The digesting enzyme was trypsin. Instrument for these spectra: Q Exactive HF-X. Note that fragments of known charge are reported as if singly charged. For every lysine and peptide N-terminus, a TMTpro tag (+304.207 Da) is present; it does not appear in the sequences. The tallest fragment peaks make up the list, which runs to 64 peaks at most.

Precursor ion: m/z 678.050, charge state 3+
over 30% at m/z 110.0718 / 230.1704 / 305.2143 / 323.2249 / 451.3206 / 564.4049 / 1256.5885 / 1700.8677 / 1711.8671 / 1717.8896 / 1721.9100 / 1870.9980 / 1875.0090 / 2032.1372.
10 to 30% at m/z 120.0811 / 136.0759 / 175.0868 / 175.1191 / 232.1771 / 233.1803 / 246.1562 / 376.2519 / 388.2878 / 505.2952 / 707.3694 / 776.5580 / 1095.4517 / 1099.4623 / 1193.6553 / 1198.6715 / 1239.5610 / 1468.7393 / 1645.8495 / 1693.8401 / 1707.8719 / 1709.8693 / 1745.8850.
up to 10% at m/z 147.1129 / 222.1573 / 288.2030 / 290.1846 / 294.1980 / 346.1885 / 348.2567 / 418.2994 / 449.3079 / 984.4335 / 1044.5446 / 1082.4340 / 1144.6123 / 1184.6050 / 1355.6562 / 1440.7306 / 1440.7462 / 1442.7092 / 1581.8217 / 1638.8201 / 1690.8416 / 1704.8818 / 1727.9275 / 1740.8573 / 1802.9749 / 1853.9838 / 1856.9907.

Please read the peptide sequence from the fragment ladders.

Precursor at m/z 678.050 and 3+, hence neutral mass 2031.128 Da.

Stepping through the y ions from the C-terminus, beginning from water plus a proton (19.018):
y1 451.3206: +432.3028 = K(+304.21)
y2 564.4049: +113.0843 = L/I
y4 776.5580: +212.1531 = a mass that would fit L/I + V
Interval from the last y ion to the full peptide (MH+): 1255.58 = a gap, left open

b ladder from the N-terminus, baseline proton = 1.007:
b1 376.2519: +375.2446 = A with the terminal +304.21
b2 505.2952: +129.0433 = E
b? 707.3694: +202.0742 = a mass that would fit A + M, or C + V, or D + S
b? 1256.5885: +549.2191 = a gap, left open
b? 1355.6562: +99.0677 = V
b? 1468.7393: +113.0831 = L/I
b? 1581.8217: +113.0824 = L/I
Taking water and the last b ion from MH+ leaves 432.30 = K(+304.21)

These steps get as far as AE(202.0742 Da)(549.2191 Da)VLLK, leaving the gaps open. L stands for leucine or isoleucine, which have the same mass.

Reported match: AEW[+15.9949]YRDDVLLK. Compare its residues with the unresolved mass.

The gap of 202.0742 is W[+15.9949], calculated 202.074.
The gap of 549.2191 is YRDD, calculated 549.218.
Total: 2031.129 Da calculated, 2031.128 Da from the precursor.

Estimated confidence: 90%
Interpreted peaks: 451.3206 y1, 1256.5885 b7, 2032.1372 prec, 305.2143 tag ion, 564.4049 y2, 505.2952 b2, 136.0759 Imm-Y, 376.2519 b1, 1468.7393 b9, 776.5580 y4, 707.3694 b3, 1239.5610 b7-17, 1581.8217 b10, 1355.6562 b8, 1440.7462 a9, 348.2567 a1